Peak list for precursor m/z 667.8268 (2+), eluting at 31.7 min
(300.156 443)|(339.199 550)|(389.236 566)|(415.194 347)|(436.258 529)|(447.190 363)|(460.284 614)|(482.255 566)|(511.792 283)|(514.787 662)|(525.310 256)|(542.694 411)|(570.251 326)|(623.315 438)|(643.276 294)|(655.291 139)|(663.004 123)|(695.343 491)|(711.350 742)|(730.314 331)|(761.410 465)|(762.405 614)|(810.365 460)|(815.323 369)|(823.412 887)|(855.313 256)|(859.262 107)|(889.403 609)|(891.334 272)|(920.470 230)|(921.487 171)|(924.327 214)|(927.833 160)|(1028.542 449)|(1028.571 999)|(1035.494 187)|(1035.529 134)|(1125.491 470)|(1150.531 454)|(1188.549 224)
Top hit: LADDPDTFAELK - confident
Mods: none
Formula: C59H91N13O22
Monoisotopic mass: 1333.6402 Da
Mass error: -0.8 ppm
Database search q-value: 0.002
Measured neutral mass: 1333.639 Da
Labelled peaks:
823.412,y7
460.284,y4
389.236,y3
1150.531,y10
300.156,b3
920.470,y8
1188.549,b11
1035.494,y9

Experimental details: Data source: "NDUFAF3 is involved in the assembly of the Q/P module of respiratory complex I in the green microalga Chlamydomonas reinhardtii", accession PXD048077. The sample derives from Chlamydomonas reinhardtii. The sample: material: purified mitochondria; extract: immunoprecipitation eluate. The proteins had been digested by trypsin. Spectrometer: Q Exactive.